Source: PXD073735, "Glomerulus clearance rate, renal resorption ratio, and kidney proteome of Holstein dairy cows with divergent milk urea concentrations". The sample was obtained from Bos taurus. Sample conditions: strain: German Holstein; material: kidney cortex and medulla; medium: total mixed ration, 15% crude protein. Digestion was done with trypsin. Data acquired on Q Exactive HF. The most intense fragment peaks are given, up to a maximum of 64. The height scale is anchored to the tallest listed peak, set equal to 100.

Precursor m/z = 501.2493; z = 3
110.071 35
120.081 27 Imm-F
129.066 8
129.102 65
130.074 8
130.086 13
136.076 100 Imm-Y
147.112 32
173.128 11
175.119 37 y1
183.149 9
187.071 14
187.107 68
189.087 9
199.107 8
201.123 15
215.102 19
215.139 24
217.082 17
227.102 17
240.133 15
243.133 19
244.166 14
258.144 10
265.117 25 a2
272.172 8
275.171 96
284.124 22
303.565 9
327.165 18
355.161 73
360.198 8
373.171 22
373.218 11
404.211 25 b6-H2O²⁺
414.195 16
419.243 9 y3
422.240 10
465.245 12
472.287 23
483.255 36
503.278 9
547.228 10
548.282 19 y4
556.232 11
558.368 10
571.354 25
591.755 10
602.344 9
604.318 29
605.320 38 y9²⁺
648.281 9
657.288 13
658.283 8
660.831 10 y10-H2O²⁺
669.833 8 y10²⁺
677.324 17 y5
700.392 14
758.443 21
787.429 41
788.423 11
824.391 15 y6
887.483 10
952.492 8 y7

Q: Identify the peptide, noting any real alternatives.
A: YEKEKFEEMIR (confident)
Probable co-eluting peptide: DVSEVVTPR/2 at m/z 501.27, with b2 215.102, y2 272.172, y3 373.218, y4 472.287, y5 571.354, y6 700.392, y7 787.429